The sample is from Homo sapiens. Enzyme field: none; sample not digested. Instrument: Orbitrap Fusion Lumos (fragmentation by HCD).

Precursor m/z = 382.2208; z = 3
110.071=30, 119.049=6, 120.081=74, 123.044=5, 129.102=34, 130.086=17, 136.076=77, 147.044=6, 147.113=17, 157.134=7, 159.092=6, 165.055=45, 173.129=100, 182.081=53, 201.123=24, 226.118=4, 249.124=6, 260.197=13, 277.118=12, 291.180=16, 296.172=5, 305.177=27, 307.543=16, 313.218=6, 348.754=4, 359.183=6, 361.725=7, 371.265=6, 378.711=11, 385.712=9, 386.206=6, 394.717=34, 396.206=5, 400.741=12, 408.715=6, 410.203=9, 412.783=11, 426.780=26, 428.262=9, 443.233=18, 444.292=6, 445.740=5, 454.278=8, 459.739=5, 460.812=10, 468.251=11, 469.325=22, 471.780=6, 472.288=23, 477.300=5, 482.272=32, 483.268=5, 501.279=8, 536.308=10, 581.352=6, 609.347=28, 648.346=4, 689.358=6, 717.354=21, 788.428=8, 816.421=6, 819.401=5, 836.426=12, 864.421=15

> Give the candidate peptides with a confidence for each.
RITTHFELK
ID confidence: 0.99

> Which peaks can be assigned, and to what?
mz,ion
110.07,H immonium
120.08,F immonium
129.10,y1-18
130.09,y1-17
147.11,y1
260.20,y2
296.17,b5-18^2
305.18,b5^2
378.71,b6^2
443.23,b7^2
444.29,a4
454.28,b4-18
472.29,b4
536.31,y4
581.35,a5
609.35,b5

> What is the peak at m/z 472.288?
The identity of the m/z 472.288 peak is b4: the first 4 residues (RITT), charge 1+.

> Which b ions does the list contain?
b4, b5, b6 and b7.

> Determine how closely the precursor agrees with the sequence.
Error +0.5 ppm vs. calculated m/z 382.2206.